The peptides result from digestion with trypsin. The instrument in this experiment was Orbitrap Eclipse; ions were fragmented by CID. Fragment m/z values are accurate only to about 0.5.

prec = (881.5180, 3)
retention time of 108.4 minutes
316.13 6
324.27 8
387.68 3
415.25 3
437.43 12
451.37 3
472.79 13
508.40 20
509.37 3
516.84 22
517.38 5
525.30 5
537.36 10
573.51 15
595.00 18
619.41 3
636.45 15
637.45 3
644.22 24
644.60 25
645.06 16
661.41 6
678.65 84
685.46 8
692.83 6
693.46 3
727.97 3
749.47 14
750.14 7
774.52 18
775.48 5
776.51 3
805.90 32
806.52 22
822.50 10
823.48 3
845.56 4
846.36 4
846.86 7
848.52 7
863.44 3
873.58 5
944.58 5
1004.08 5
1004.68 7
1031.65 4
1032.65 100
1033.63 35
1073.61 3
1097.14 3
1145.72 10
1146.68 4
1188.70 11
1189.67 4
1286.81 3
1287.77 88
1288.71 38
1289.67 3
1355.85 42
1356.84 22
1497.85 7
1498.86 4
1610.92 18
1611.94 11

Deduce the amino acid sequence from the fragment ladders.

The precursor has m/z 881.5180 and charge 3+, which gives a neutral mass of 2641.532 Da.

Beginning at water plus a proton (19.018), read the y ions from the C-terminus:
y1 451.37: +432.35 = K(+304.21)
y2 508.40: +57.03 = G
y3 636.45: +128.05 = Q
y4 822.50: +186.05 = W
y6 1032.65: +210.15 = a gap that may be L/I + P (this step gives no order)
y7 1145.72: +113.07 = L/I
y9 1355.85: +210.13 = a gap that may be L/I + P (this step gives no order)
From the final y ion to the full peptide (MH+): 1286.69 = a gap, not read here

b series, N-terminal residue first, counted from a proton (1.007):
b(n) 661.41: +660.40 = a gap, not read here
b(n) 774.52: +113.11 = L/I
b(n) 873.58: +99.06 = V
b(n) 944.58: +71.00 = A
b(n) 1073.61: +129.03 = E
b(n) 1188.70: +115.09 = D
b(n) 1287.77: +99.07 = V
b(n) 1497.85: +210.08 = a gap that may be L/I + P (this step gives no order)
b(n) 1610.92: +113.07 = L/I

Partial sequence: [660.40 Da]LVAEDV[210.08 Da]L[210.15 Da]WQGK[TMTpro]. Any L could be I.

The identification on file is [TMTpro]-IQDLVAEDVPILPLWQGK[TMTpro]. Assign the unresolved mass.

The gap of 660.40 is [TMTpro]-IQD, calculated 660.377.
The gap of 210.08 is PI, calculated 210.137.
The gap of 210.15 is PL, calculated 210.137.
Calculated mass 2641.534 Da; observed 2641.532 Da.

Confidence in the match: 0.99
Interpreted peaks: 451.37 = y1; 508.40 = y2; 636.45 = y3; 822.50 = y4; 1032.65 = y6; 516.84 = y6++; 1145.72 = y7; 573.51 = y7++; 1355.85 = y9; 678.65 = y9++; 727.97 = y10++; 661.41 = b3; 774.52 = b4; 873.58 = b5; 437.43 = b5++; 944.58 = b6; 472.79 = b6++; 1073.61 = b7; 537.36 = b7++; 1188.70 = b8; 595.00 = b8++; 1287.77 = b9; 644.60 = b9++; 1497.85 = b11; 749.47 = b11++; 1610.92 = b12; 805.90 = b12++; 1004.08 = b15++; 619.41 = y3-NH3; 509.37 = y2 iso1; 637.45 = y3 iso1; 775.48 = b4 iso1; 823.48 = y4 iso1; 1033.63 = y6 iso1; 1146.68 = y7 iso1; 1189.67 = b8 iso1; 1288.71 = b9 iso1; 1356.84 = y9 iso1; 1498.86 = b11 iso1; 1611.94 = b12 iso1